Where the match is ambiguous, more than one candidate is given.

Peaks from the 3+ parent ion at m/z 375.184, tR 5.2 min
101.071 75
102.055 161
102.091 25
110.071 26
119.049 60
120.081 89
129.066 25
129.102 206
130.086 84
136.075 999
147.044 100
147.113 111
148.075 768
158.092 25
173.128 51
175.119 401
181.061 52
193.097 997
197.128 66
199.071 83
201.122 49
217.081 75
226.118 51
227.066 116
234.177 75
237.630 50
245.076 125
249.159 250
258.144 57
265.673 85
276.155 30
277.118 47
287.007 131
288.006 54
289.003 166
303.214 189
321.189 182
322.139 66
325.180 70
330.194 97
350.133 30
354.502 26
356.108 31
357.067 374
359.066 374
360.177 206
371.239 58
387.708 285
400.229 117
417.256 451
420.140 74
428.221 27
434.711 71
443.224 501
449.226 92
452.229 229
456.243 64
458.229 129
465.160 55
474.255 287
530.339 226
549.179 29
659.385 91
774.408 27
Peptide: (cam)-YEDEINKR [0.85]
Modifications: carbamidomethylation on the N-terminus; Formula: C47H74N14O18; Monoisotopic mass: 1122.5306 Da; Bonds covered: 7 of 7; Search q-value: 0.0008; Measured neutral mass: 1122.530 Da; Residues the ladder does not order: none
Fragment assignments: {"imm(Y)": 136.075, "a1": 193.097, "y7-H2O^2": 443.224, "y3": 417.256, "y1": 175.119, "y6^2": 387.708, "y7^2": 452.229, "y4": 530.339, "y2": 303.214, "y5-H2O^2": 321.189, "imm(E)": 102.055, "internal-ED": 245.076, "y3-NH3": 400.229, "internal-ED-H2O": 227.066, "y5^2": 330.194, "y5": 659.385, "y4^2": 265.673, "internal-ED-CO": 217.081, "a2": 322.139, "b3": 465.160, "b2": 350.133, "y6": 774.408, "y1-NH3": 158.092}

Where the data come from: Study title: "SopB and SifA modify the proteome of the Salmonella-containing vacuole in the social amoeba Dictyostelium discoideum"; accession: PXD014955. Species in the dataset: Dictyostelium discoideum and Salmonella enterica subsp. enterica serovar Typhimurium str. 14028S. Proteins were digested with trypsin. The mass spectrometer used was Q Exactive, with HCD as the fragmentation method.